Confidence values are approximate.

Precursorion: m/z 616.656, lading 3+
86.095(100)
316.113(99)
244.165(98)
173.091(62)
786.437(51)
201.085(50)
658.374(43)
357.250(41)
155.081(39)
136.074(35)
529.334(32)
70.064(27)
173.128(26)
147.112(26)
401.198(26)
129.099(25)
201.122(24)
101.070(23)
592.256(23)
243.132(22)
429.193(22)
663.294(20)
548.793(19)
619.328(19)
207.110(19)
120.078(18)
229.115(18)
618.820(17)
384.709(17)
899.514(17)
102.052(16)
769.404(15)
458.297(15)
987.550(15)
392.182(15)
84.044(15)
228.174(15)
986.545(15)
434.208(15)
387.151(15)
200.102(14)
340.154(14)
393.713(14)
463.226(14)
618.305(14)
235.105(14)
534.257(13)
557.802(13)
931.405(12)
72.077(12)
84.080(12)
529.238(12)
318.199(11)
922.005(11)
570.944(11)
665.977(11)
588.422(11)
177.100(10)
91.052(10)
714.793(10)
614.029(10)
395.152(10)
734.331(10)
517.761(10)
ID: AEDIYAAQSLQEATLPK
Probability correct: 0.99
Modified residues: none
Calculated monoisotopic mass: 1846.9313 Da
Explained intensity: 73%
Cleavages seen: 15 of 16
Order taken from the database: A1-E2
Peak identities: 147.112 [y1] | 244.165 [y2] | 357.250 [y3] | 458.297 [y4] | 529.334 [y5] | 658.374 [y6] | 786.437 [y7] | 393.713 [y7++] | 899.514 [y8] | 986.545 [y9] | 557.802 [y10++] | 201.085 [b2] | 316.113 [b3] | 429.193 [b4] | 592.256 [b5] | 663.294 [b6] | 734.331 [b7] | 769.404 [y7-NH3] | 384.709 [y7-H2O++] | 548.793 [y10-H2O++] | 931.405 [b9-H2O] | 173.091 [a2] | 401.198 [a4] | 173.128 [SL-CO internal] | 200.102 [AQ internal] | 201.122 [SL internal] | 207.110 [YA-CO internal] | 229.115 [DI internal] | 235.105 [YA internal] | 392.182 [DIY internal] | 70.064 [Imm-P] | 84.044 [Imm-E-H2O] | 84.080 [Imm-K-NH3] | 86.095 [Imm-L/I] | 101.070 [Imm-Q] | 136.074 [Imm-Y] | 987.550 [y9 13C]

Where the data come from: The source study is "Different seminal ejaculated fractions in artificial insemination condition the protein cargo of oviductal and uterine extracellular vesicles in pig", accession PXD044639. The sample comes from Sus scrofa domesticus. Recorded for this sample: strain: Large White x Landrace crossbred sows; time: day 6 after onset of estrus or insemination; method: Agilent 6550 Q-TOF, reversed-phase C18, positive ESI, auto MS/MS. The sample was digested using trypsin. Fragmented using CID.